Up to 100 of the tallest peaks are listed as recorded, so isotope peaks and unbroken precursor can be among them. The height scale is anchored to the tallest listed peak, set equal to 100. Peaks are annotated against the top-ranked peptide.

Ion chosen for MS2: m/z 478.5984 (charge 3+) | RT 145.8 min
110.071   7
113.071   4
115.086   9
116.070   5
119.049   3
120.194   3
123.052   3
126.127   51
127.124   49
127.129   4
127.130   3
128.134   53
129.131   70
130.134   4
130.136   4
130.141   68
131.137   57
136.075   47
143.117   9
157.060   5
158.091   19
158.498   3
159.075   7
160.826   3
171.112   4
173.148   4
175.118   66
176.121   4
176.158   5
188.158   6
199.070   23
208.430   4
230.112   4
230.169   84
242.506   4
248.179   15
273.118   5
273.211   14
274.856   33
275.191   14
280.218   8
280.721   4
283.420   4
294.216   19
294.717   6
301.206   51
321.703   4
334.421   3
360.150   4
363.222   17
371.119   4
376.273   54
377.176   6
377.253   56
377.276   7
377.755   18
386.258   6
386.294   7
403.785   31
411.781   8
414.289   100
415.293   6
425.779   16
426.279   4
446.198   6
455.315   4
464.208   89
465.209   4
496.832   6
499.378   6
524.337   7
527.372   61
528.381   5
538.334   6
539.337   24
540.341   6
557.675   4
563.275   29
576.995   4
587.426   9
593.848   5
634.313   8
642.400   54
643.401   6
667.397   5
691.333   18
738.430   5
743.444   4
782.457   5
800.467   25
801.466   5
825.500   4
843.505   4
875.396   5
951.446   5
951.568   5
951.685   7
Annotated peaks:
175.118,y1
377.176,y3
464.208,y4
563.275,y5
634.313,y6
691.333,y7
301.206,b1
414.289,b2
527.372,b3
642.400,b4
743.444,b5
800.467,b6
158.091,y1-NH3
273.118,y2-NH3
360.150,y3-NH3
446.198,y4-H2O
782.457,b6-H2O
273.211,a1
386.294,a2
499.378,a3
143.117,internal AV-CO
159.075,internal TG
171.112,internal AV
230.112,internal TGA
230.169,tag ion
126.127,reporter ion
127.124,reporter ion
127.129,reporter ion
127.130,reporter ion
128.134,reporter ion
129.131,reporter ion
130.134,reporter ion
130.136,reporter ion
130.141,reporter ion
131.137,reporter ion
176.121,y1 isotope
415.293,b2 isotope
465.209,y4 isotope
643.401,b4 isotope
801.466,b6 isotope
Interpretation: (+229.16)-ALLDTGAVSSDR
Reliability: 99%
Modified residues: a TMT 6/10/11-plex tag on the N-terminus | Chemical formula: C57[13C]4H105N16[15N]O22 | Theoretical neutral mass: 1432.7725 Da | Mass error: +0.6 ppm | Matched intensity: 65% | Backbone bonds with an ion: 10 of 11 | Observed mass: 1432.773 Da | Stretches of unproven order: S10-D11

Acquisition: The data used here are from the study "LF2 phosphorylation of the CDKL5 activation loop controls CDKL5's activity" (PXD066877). Derived from Chlamydomonas reinhardtii. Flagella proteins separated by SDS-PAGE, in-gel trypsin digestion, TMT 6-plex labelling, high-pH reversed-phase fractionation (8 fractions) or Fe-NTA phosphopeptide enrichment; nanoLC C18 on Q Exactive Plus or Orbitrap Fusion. Recorded for this sample: method: TMT 6-plex, Q Exactive Plus. The peptides come from proteins digested with trypsin. Note that fragmentation was by HCD.